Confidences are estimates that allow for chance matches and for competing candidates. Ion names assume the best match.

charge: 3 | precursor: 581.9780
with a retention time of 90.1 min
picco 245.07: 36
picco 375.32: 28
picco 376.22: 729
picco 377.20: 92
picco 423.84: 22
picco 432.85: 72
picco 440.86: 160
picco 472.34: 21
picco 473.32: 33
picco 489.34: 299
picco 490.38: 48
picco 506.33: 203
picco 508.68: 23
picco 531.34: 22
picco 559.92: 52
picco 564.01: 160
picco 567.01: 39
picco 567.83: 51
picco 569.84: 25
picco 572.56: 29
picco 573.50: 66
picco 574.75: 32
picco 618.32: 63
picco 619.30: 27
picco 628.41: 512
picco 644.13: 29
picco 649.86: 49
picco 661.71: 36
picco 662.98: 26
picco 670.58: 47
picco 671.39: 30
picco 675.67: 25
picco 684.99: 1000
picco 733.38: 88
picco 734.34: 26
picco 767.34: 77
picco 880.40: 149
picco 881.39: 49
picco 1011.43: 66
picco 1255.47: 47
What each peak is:
ion	m/z
y1	376.22
y2	489.34
y2^2	245.07
y3	618.32
y4	733.38
y5^2	432.85
b4	767.34
b5	880.40
b5^2	440.86
b6	1011.43
b6^2	506.33
b7^2	564.01
b8	1255.47
b8^2	628.41
b9^2	684.99
y2-NH3	472.34
y5-H2O^2	423.84
y1 iso1	377.20
y2 iso1	490.38
y4 iso1	734.34
b5 iso1	881.39
Peptide: (tmt)-DMYQIMDEIK(tmt)
Confidence: confident, 99%
Modifications: a TMT 6/10/11-plex tag on the N-terminus and a TMT 6/10/11-plex tag on K10
Explained intensity: 85%
Backbone bonds with an ion: 6 of 9
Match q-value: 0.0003
Protein match: Alanine--glyoxylate aminotransferase (AGXT, P21549)
Position in protein: 52-61
Protein's organism: Homo sapiens
Neutral mass: 1742.912 Da
Residues whose order the peaks leave open: D1-Q4

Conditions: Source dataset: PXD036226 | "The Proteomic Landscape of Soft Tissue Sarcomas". The specimen is from Homo sapiens. Proteolytic enzyme: trypsin. Instrument: Orbitrap Fusion Lumos, CID. The fragment scans are low resolution (about ±0.5 m/z).